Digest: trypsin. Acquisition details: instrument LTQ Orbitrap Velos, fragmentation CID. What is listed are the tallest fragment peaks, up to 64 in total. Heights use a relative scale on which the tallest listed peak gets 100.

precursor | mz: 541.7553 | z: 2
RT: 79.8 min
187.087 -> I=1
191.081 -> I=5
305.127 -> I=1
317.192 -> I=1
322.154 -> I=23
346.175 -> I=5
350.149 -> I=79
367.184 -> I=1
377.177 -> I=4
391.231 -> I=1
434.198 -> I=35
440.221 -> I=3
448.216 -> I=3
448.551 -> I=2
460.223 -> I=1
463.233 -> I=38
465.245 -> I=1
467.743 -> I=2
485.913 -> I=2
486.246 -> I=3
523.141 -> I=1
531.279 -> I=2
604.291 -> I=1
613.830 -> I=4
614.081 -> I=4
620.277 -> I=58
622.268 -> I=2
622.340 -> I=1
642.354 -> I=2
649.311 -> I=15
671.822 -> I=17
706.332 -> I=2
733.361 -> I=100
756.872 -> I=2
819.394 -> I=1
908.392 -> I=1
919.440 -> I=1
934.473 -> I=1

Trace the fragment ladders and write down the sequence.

Charge 2+ and m/z 541.7553 put the neutral mass of the precursor at 1081.496 Da.

y ions, from the C-terminus, starting at water plus a proton (19.018):
y 377.177: +358.159 = a gap, not read here
y 434.198: +57.021 = G
y 620.277: +186.079 = W
y 733.361: +113.084 = L/I
y 919.440: +186.079 = W
Subtracting the last y ion from MH+: 163.06 = Y

Stepping through the b ions from the N-terminus, beginning from a proton (1.007):
b2 350.149: +349.142 = a gap consistent with W + Y
b3 463.233: +113.084 = L/I
b4 649.311: +186.078 = W
b5 706.332: +57.021 = G
b7 908.392: +202.060 = a gap consistent with A + M, or C + V, or D + S
Step from the last b ion to MH+ less water: 156.10 = R

So far the sequence reads YWLWG<gap 202.060>R, with masses in place of the unread parts. L = Leu or Ile.

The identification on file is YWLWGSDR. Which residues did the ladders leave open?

202.060 Da is SD, whose residues add up to 202.059.
Peptide mass: 1081.498 Da (calculated).

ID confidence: high, 99%
Peak identities:
a2: 322.154
b2: 350.149
y6++: 367.184
y3: 377.177
y4: 434.198
y7++: 460.223
b3: 463.233
int. WLW: 486.246
y5: 620.277
b4: 649.311
b5: 706.332
y6: 733.361
b7: 908.392
y7: 919.440